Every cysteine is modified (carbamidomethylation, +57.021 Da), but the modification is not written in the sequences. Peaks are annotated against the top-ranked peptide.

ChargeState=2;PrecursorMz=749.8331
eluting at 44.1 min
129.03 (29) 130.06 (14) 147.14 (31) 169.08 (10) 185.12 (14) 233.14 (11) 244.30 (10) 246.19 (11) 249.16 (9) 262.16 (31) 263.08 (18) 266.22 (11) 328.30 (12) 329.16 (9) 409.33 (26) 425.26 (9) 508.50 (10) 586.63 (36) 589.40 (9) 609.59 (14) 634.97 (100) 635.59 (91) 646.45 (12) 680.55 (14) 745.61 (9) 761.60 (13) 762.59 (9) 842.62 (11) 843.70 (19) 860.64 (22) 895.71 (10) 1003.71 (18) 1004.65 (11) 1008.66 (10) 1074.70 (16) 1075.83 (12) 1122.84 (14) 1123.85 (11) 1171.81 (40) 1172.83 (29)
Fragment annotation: y1 +K 147.14, y2 +D 262.16, y3 +F 409.33, y4 +V 508.50, y5 +T 609.59, y6 +A 680.55, y7 +Y 843.70, y8 +C 1003.71, y9 +A 1074.70, y10 +P 1171.81, y10(2+) 586.63, y11(2+) +P 634.97, b3 +DDP 328.30, b4 +P 425.26, y2-18 244.30, y8 isotope 1004.65, y9 isotope 1075.83, y10 isotope 1172.83
Peptide call: DDPPACYATVFDK
Confidence: 99%
Monoisotopic mass: 1497.6446 Da; Precursor error: +4.7 ppm; Bond coverage: 11 of 12; Residues the ladder does not order: none

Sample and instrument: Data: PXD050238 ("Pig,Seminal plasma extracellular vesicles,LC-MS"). Sample: Sus scrofa domesticus. Sample details: strain: Yorkshire; material: seminal plasma extracellular vesicles; extract: ultracentrifugation-isolated vesicles, urea lysis, FASP trypsin digest. Digestion was done with trypsin. Instrument = Orbitrap Fusion; fragmentation = HCD. Fragment masses are of low resolution, good to about 0.5 m/z.